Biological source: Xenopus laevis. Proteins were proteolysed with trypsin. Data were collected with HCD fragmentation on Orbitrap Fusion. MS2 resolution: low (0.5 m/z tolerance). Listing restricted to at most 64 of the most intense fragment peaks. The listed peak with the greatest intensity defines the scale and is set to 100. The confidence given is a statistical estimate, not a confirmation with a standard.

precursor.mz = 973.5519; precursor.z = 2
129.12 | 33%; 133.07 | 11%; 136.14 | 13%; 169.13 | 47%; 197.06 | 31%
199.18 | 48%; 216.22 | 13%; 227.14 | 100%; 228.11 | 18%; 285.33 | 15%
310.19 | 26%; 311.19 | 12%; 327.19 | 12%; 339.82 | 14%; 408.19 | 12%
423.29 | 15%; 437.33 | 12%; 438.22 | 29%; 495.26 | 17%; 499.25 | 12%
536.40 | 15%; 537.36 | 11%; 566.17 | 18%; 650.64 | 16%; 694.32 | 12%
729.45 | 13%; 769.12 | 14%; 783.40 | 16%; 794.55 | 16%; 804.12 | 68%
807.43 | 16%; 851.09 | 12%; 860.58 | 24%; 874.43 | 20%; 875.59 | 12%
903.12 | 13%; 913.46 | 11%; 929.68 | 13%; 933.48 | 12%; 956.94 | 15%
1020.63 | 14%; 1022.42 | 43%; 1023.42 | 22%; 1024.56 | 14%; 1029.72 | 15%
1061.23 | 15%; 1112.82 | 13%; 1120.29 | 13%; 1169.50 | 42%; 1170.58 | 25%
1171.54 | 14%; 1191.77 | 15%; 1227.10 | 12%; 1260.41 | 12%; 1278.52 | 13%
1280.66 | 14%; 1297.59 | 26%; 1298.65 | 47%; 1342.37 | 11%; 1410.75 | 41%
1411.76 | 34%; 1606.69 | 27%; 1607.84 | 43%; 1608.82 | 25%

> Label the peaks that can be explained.
ion	m/z
y4	408.19
y5 +S	495.26
y6 +A	566.17
y7 +Q	694.32
y8 +I	807.43
y10 +SQ	1022.42
y11 +F	1169.50
y12 +Q	1297.59
y13 +L	1410.75
y15 +PV	1606.69
y15++	804.12
y16++ +L	860.58
b2 +LL	227.14
b4 +LP	437.33
b5 +V	536.40
b15-H2O	1607.84
a2	199.18
y10 13C	1023.42
y11 13C	1170.58
y13 13C	1411.76

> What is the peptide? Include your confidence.
LLLPVLQFSQIQASSSKS
How sure: 99%